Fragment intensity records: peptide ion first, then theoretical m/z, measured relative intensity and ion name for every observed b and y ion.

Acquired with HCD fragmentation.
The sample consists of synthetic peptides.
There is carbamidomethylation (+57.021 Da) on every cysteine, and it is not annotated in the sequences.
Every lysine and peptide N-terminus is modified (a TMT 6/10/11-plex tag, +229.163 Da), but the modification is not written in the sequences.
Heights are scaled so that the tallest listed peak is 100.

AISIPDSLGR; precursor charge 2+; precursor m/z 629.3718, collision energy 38
175.119 23 y(1)
232.140 4 y(2)
301.207 40 b(1)
345.224 2 y(3)
414.291 23 b(2)
432.257 100 y(4)
501.323 45 b(3)
547.283 2 y(5)
614.407 46 b(4)
644.336 22 y(6)
757.420 5 y(7)
826.487 32 b(6)
844.452 19 y(8)
913.519 8 b(7)
957.536 14 y(9)
1026.603 2 b(8)

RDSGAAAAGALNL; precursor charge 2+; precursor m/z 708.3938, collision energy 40
132.102 3 y(1)
246.145 10 y(2)
386.271 4 b(1)
394.217 15 b(6)²⁺
429.735 31 b(7)²⁺
465.254 30 b(8)²⁺
493.764 100 b(9)²⁺
501.298 4 b(2)
529.283 38 b(10)²⁺
585.825 4 b(11)²⁺
642.847 3 b(12)²⁺
716.389 2 b(5)
787.426 5 b(6)
858.463 7 b(7)
929.500 3 b(8)
986.522 11 b(9)
1057.559 10 b(10)

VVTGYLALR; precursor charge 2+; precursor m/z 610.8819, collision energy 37
175.119 100 y(1)
288.203 8 y(2)
329.239 47 b(1)
359.240 4 y(3)
428.307 24 b(2)
529.355 12 b(3)
586.376 38 b(4)
692.409 16 y(6)
749.440 97 b(5)
793.457 40 y(7)
862.524 58 b(6)
892.525 84 y(8)
933.561 66 b(7)

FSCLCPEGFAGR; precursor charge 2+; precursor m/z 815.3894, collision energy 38
175.119 50 y(1)
232.140 13 y(2)
303.178 14 y(3)
377.239 59 b(1)
450.246 8 y(4)
464.271 28 b(2)
507.267 100 y(5)
624.301 55 b(3)
636.310 4 y(6)
733.363 44 y(7)
737.385 45 b(4)
893.393 21 y(8)
897.416 63 b(5)
1006.477 14 y(9)
1123.511 12 b(7)
1166.508 13 y(10)
1180.533 13 b(8)
1253.540 29 y(11)
1327.601 4 b(9)
1398.638 2 b(10)
1455.660 7 b(11)

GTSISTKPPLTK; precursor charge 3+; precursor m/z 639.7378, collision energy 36
287.192 4 b(1)
344.234 5 y(4)²⁺
376.276 15 y(1)
388.239 5 b(2)
392.760 27 y(5)²⁺
475.271 9 b(3)
477.323 23 y(2)
567.350 100 b(7)²⁺
571.389 10 y(6)²⁺
588.355 11 b(4)
590.407 7 y(3)
615.877 9 b(8)²⁺
621.913 8 y(7)²⁺
665.429 17 y(8)²⁺
675.387 8 b(5)
687.460 30 y(4)
720.945 14 b(10)²⁺
721.971 3 y(9)²⁺
765.487 6 y(10)²⁺
771.469 6 b(11)²⁺
776.435 10 b(6)
784.513 97 y(5)
816.011 5 y(11)²⁺
1133.693 9 b(7)